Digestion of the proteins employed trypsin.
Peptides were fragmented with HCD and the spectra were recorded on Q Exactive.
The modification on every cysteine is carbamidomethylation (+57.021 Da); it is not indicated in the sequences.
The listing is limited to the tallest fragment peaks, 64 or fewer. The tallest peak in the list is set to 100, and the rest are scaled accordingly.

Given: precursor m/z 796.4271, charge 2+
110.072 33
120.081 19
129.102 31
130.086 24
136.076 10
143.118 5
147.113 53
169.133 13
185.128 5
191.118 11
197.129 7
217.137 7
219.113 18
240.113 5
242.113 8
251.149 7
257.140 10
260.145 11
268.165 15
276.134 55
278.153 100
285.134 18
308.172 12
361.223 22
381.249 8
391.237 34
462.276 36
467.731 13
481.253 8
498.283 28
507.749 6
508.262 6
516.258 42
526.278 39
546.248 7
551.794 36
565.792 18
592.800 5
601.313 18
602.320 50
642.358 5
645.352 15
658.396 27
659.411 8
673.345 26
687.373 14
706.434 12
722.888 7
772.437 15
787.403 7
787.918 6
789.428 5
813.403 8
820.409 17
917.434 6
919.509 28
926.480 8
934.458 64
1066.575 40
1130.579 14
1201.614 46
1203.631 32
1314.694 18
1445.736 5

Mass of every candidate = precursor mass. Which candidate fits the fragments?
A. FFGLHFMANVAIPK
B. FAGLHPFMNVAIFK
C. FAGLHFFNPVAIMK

The answer is FAGLHFFNPVAIMK, option C.

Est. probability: 99%
Peaks accounted for: 110.072 immonium H | 120.081 immonium F | 129.102 y1-H2O | 130.086 y1-NH3 | 147.113 y1 | 169.133 int(PV-CO) | 185.128 int(AI) | 191.118 a2 | 197.129 int(PV) | 219.113 b2 | 251.149 int(LH) | 257.140 int(HF-CO) | 268.165 int(PVA) | 276.134 b3 | 278.153 y2 | 285.134 int(HF) | 308.172 int(GLH) | 381.249 int(PVAI) | 391.237 y3 | 462.276 y4 | 467.731 b8 2+ | 498.283 a5 | 507.749 b9-NH3 2+ | 508.262 b5-H2O | 516.258 b9 2+ | 526.278 b5 | 546.248 int(HFFN) | 565.792 b10 2+ | 592.800 b11-NH3 2+ | 601.313 b11 2+ | 602.320 y10 2+ | 645.352 a6 | 658.396 y6 | 673.345 b6 | 687.373 y12 2+ | 722.888 y13 2+ | 772.437 y7 | 787.918 prec-NH3 2+ | 820.409 b7 | 917.434 b8-NH3 | 919.509 y8 | 934.458 b8 | 1066.575 y9 | 1130.579 b10 | 1201.614 b11 | 1203.631 y10 | 1314.694 b12 | 1445.736 b13